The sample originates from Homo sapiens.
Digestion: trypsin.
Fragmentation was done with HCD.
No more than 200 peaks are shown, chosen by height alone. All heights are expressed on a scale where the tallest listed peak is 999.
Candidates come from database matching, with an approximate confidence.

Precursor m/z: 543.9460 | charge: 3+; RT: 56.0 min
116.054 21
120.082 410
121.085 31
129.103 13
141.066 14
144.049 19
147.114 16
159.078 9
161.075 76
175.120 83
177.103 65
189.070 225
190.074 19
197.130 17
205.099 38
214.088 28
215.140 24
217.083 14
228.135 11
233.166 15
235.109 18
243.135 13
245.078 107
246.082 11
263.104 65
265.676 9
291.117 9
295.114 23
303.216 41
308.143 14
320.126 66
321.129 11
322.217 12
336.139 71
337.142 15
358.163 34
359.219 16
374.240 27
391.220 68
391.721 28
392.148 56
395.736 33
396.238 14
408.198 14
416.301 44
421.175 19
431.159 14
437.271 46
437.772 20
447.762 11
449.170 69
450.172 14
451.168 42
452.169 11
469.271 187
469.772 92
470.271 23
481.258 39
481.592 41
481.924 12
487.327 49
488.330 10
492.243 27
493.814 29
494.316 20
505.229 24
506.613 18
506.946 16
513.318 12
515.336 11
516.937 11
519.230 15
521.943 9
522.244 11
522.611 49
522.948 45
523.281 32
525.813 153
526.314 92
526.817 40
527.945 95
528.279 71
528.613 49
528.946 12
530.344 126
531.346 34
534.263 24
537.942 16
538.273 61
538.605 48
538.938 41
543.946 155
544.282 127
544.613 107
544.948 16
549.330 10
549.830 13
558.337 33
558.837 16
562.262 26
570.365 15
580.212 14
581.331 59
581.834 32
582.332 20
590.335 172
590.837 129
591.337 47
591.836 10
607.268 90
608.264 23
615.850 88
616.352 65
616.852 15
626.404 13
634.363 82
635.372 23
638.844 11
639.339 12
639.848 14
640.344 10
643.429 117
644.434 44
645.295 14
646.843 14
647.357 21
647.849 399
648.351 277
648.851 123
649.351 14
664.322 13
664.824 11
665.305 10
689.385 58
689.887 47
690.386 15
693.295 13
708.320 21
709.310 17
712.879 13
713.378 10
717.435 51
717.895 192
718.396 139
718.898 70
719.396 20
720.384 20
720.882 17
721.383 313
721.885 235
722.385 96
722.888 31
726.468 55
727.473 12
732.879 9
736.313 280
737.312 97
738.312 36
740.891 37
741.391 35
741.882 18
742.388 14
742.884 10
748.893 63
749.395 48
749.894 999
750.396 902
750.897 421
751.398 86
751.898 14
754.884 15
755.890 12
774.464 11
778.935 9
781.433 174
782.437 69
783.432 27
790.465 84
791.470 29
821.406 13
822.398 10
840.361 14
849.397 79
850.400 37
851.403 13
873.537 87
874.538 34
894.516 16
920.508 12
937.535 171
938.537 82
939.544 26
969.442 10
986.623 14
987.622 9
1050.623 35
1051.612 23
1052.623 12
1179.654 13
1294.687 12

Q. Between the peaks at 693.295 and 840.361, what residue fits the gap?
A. gap=147.066; residue=phenylalanine (F); residue mass=147.068

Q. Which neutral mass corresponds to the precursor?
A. 1628.816 Da; that is (m/z − 1.00728) times 3.

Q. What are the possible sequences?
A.
1) MGFDEIFM(ox)INLKR [firm, 99%]

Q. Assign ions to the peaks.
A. immonium F at 120.082 | immonium F+i at 121.085 | a2 at 161.075 | y1 at 175.120 | internal GF-CO at 177.103 | b2 at 189.070 | b2+i at 190.074 | internal GF at 205.099 | internal EI-CO at 215.140 | internal DE-CO at 217.083 | internal IN at 228.135 | internal FD-CO at 235.109 | internal EI at 243.135 | internal DE at 245.078 | internal DE+i at 246.082 | internal FD at 263.104 | y4^2 at 265.676 | internal FM(ox) at 295.114 | y2 at 303.216 | a3 at 308.143 | internal GFD at 320.126 | internal GFD+i at 321.129 | y5^2 at 322.217 | b3 at 336.139 | b3+i at 337.142 | internal DEI at 358.163 | internal FDE at 392.148 | y6^2 at 395.736 | y6^2+i at 396.238 | internal IFM(ox) at 408.198 | y3 at 416.301 | y7-CH4SO^2 at 437.271 | y7-CH4SO^2+i at 437.772 | internal GFDE at 449.170 | internal GFDE+i at 450.172 | b4 at 451.168 | b4+i at 452.169 | y7^2 at 469.271 | y7^2+i at 469.772 | y7^2+2i at 470.271 | y11^3 at 481.258 | y11^3+i at 481.592 | y11^3+2i at 481.924 | y8-CH4SO^2 at 493.814 | y8-CH4SO^2+i at 494.316 | internal FDEI at 505.229 | y4-NH3 at 513.318 | internal FM(ox)IN at 522.244 | parent-CH4SO^3 at 522.611 | parent-CH4SO^3+i at 522.948 | parent-CH4SO^3+2i at 523.281 | y8^2 at 525.813 | y8^2+i at 526.314 | y8^2+2i at 526.817 | y4 at 530.344 | y4+i at 531.346 | parent-H2O^3 at 537.942 | parent-NH3^3 at 538.273 | parent-NH3^3+i at 538.605 | parent-NH3^3+2i at 538.938 | parent^3 at 543.946 | parent^3+i at 544.282 | parent^3+2i at 544.613 | parent^3+3i at 544.948 | y9-CH4SO^2 at 558.337 | y9-CH4SO^2+i at 558.837 | b5 at 580.212 | y9-H2O^2 at 581.331 | y9-H2O^2+i at 581.834 | y9-H2O^2+2i at 582.332 | y9^2 at 590.335 | y9^2+i at 590.837 | y9^2+2i at 591.337 | y9^2+3i at 591.836 | y10-CH4SO^2 at 615.850 | y10-CH4SO^2+i at 616.352 | y10-CH4SO^2+2i at 616.852 | y5-NH3 at 626.404 | y10-H2O^2 at 638.844 | y10-NH3^2 at 639.339 | y5 at 643.429 | y5+i at 644.434 | y10^2 at 647.849 | y10^2+i at 648.351 | y10^2+2i at 648.851 | y10^2+3i at 649.351 | a6 at 665.305 | y11-CH4SO^2 at 689.385 | y11-CH4SO^2+i at 689.887 | y11-CH4SO^2+2i at 690.386 | b6 at 693.295 | y12-CH4SO^2 at 717.895 | y12-CH4SO^2+i at 718.396 | y12-CH4SO^2+2i at 718.898 | y12-CH4SO^2+3i at 719.396 | y11^2 at 721.383 | y11^2+i at 721.885 | y11^2+2i at 722.385 | y11^2+3i at 722.888 | y6-CH4SO at 726.468 | y6-CH4SO+i at 727.473 | y12-H2O^2 at 740.891 | y12-H2O^2+i at 741.391 | y12^2 at 749.894 | y12^2+i at 750.396 | y12^2+2i at 750.897 | y12^2+3i at 751.398 | y6 at 790.465 | y6+i at 791.470 | b7 at 840.361 | y7-CH4SO at 873.537 | y7-CH4SO+i at 874.538 | y7-NH3 at 920.508 | y7 at 937.535 | y7+i at 938.537 | y7+2i at 939.544 | y8-CH4SO at 986.623 | y8-CH4SO+i at 987.622 | y8 at 1050.623 | y9 at 1179.654 | y10 at 1294.687